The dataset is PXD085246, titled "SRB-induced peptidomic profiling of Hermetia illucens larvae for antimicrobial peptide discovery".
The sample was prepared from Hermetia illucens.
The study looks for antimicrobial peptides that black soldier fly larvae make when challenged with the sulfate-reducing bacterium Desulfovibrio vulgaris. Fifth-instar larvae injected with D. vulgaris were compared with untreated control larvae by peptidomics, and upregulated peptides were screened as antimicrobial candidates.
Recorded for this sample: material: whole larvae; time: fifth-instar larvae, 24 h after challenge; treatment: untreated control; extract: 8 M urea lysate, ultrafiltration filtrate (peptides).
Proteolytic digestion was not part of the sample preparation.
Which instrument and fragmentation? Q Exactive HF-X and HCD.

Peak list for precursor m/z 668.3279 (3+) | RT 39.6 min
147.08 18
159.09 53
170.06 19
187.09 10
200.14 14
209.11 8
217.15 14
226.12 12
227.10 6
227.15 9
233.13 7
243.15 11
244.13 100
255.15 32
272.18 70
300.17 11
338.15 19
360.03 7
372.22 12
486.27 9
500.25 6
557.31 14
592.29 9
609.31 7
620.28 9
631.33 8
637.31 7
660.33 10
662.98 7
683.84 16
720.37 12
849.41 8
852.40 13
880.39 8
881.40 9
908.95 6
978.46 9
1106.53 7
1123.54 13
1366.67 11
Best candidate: WIEAHPYKEEYANKPQ
ID confidence: 99%
Chemical formula: C93H131N23O27; Precursor error: +1.7 ppm; Share of listed intensity explained: 70%; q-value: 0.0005
Assigned peaks: y2 244.13, a2 272.18, Imm-W 159.09, internal-EAH 338.15, y1 147.08, y11²⁺ 683.84, y5 557.31, y14²⁺ 852.40, y6 720.37, y2-H2O 226.12, y3 372.22, internal-NK 243.15, b2 300.17, y11 1366.67, y8 978.46, y4 486.27, internal-AH 209.11, y7 849.41, a5 609.31, b5 637.31, b4 500.25, y15²⁺ 908.95, y2-NH3 227.10